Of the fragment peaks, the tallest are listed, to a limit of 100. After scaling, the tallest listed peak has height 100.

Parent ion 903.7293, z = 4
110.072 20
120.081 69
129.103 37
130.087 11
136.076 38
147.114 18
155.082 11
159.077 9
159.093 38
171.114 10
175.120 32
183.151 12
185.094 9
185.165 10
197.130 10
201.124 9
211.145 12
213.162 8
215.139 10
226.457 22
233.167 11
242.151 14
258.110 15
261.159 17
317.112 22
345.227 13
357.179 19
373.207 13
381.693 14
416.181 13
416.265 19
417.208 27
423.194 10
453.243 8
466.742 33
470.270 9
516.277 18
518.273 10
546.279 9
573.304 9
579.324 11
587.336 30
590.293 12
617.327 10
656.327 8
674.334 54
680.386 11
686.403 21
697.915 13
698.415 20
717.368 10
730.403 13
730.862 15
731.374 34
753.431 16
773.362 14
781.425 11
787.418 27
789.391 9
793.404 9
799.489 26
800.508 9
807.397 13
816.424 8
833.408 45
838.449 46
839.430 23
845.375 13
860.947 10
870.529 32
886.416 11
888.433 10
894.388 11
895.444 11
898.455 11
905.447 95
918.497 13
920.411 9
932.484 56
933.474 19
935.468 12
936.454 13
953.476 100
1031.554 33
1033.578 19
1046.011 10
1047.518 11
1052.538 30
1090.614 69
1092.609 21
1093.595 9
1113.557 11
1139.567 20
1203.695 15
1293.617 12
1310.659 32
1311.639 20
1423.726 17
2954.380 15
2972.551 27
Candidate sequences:
  MHAHLTAAVVSNDILFLQEVIGNSVNGTTYAGLR 85%
  anything else 15%
Formula: C159H255N45O49S; Theoretical neutral mass: 3610.8566 Da; Precursor error: +8.7 ppm; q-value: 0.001; Observed mass: 3610.888 Da
Marked peaks:
ion	m/z
y_1	175.120
y_3	345.227
y_4	416.265
y_5	579.324
y_6	680.386
y_7	781.425
y_8	838.449
b_5	590.293
b_7^2	381.693
b_8	833.408
b_8^2	417.208
b_9	932.484
b_9^2	466.742
b_10	1031.554
b_10^2	516.277
b_13^2	674.334
b_14^2	730.862
b_15^2	787.418
b_16^2	860.947
y_9-NH3	935.468
int(AAV)	242.151
int(SND)	317.112
int(QEV)	357.179
int(VSND)	416.181
H immonium	110.072
F immonium	120.081
Y immonium	136.076

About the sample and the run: The proteins had been digested by trypsin. Dissociation method: HCD.